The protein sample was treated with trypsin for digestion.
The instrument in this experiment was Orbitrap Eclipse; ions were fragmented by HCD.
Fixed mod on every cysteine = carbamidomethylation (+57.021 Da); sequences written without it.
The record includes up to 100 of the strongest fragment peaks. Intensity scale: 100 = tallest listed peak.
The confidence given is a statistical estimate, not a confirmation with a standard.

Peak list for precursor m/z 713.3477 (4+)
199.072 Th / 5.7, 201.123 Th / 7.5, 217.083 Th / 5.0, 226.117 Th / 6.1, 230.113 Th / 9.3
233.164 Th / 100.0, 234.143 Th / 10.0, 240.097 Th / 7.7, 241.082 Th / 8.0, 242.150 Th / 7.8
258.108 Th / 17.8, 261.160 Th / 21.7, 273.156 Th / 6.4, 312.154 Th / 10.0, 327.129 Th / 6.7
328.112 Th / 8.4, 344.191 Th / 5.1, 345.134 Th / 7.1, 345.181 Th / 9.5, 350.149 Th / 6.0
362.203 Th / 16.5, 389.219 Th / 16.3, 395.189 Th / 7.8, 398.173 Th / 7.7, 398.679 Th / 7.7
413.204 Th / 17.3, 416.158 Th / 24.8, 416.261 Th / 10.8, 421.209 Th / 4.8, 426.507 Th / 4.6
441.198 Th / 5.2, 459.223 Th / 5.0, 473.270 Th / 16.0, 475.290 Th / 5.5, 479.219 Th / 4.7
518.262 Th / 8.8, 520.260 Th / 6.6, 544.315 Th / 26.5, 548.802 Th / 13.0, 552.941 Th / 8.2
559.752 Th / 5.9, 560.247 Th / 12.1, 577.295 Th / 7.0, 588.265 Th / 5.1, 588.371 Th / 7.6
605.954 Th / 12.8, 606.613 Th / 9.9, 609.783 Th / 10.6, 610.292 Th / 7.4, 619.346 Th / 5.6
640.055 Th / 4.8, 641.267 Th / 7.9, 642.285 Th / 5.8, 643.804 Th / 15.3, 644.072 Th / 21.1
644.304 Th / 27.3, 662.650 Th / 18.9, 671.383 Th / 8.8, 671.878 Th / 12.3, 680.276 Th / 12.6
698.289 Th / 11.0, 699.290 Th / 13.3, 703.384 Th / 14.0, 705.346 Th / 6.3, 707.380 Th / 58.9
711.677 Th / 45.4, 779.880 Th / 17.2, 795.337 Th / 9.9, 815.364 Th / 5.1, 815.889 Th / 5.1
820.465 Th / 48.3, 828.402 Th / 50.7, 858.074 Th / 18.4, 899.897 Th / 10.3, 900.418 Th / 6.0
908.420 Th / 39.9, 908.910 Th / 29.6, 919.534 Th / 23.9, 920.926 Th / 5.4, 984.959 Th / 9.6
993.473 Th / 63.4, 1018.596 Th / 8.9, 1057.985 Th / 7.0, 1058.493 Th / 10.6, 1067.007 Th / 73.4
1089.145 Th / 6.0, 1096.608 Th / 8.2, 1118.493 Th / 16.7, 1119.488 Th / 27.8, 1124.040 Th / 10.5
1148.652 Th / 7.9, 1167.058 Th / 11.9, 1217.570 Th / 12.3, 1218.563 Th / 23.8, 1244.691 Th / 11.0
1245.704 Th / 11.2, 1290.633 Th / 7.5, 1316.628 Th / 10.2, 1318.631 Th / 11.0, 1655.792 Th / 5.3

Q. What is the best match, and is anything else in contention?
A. FIQESIFGICPHMTEDNKDLIQSK 0.99

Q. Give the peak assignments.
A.
234.143  y2
362.203  y3
475.290  y4
588.371  y5
473.270  y8^2
1290.633  y11
779.880  y13^2
520.260  y13^3
1655.792  y14
828.402  y14^2
908.420  y15^2
605.954  y15^3
993.473  y17^2
662.650  y17^3
1067.007  y18^2
711.677  y18^3
1167.058  y20^2
261.160  b2
389.219  b3
518.262  b4
344.191  y3-18
345.181  y3-17
899.897  y15-17^2
984.959  y17-17^2
1057.985  y18-18^2
1058.493  y18-17^2
588.265  b5-17
233.164  a2
199.072  internal ES-18
201.123  internal SI
217.083  internal ES
230.113  internal QE-28
240.097  internal QE-18
242.150  internal IQ
258.108  internal QE
Further peaks fit a co-eluting peptide: TGPCPQGPPPEVVIYQQLR [z=3] - b4 416.158, y3 416.261, b6 641.267, b7 698.289, y5 707.380, y6 820.465, y7 919.534, b11 1118.493, y10 1244.691, b13 1316.628